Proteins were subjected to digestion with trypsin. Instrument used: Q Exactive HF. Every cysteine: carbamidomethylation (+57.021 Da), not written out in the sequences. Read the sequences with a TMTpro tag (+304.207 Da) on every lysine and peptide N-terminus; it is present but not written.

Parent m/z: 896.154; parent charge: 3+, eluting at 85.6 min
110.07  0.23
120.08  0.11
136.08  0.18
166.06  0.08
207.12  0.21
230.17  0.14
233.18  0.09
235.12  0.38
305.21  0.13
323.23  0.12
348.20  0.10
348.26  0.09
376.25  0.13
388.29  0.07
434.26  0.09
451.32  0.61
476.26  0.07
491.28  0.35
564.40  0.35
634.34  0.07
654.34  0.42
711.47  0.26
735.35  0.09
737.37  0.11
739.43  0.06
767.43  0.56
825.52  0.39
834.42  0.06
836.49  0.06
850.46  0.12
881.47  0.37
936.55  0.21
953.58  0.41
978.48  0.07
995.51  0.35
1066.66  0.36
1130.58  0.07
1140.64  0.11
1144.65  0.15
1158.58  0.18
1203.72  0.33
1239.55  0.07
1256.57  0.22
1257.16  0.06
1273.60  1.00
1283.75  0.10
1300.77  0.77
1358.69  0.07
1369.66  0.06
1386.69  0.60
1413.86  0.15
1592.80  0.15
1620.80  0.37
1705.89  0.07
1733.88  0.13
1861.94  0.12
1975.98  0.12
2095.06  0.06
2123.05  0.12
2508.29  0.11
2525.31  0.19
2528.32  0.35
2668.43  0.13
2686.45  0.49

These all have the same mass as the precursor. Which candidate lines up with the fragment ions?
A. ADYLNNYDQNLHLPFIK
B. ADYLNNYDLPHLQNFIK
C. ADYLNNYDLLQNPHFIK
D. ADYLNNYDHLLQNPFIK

(B)

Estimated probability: 0.99
Identified fragments: y1+ 451.32 | y2+ 564.40 | y3+ 711.47 | y4+ 825.52 | y5+ 953.58 | y6+ 1066.66 | y7+ 1203.72 | y8+ 1300.77 | y9+ 1413.86 | b1+ 376.25 | b2+ 491.28 | b3+ 654.34 | b4+ 767.43 | b5+ 881.47 | b6+ 995.51 | b7+ 1158.58 | b8+ 1273.60 | b9+ 1386.69 | b11+ 1620.80 | b12+ 1733.88 | b13+ 1861.94 | b14+ 1975.98 | b15+ 2123.05 | y5-NH3+ 936.55 | y8-NH3+ 1283.75 | b6-NH3+ 978.48 | b8-NH3+ 1256.57 | b9-NH3+ 1369.66 | a1+ 348.26 | a4+ 739.43 | a7+ 1130.58 | a9+ 1358.69 | a11+ 1592.80 | a12+ 1705.89 | a15+ 2095.06 | prec+ 2686.45 | int(PH-CO) 207.12 | int(PH) 235.12 | int(LPH) 348.20 | int(PHLQ) 476.26 | int(PHLQNF) 737.37 | immonium H 110.07 | immonium F 120.08 | immonium Y 136.08 | tag ion 305.21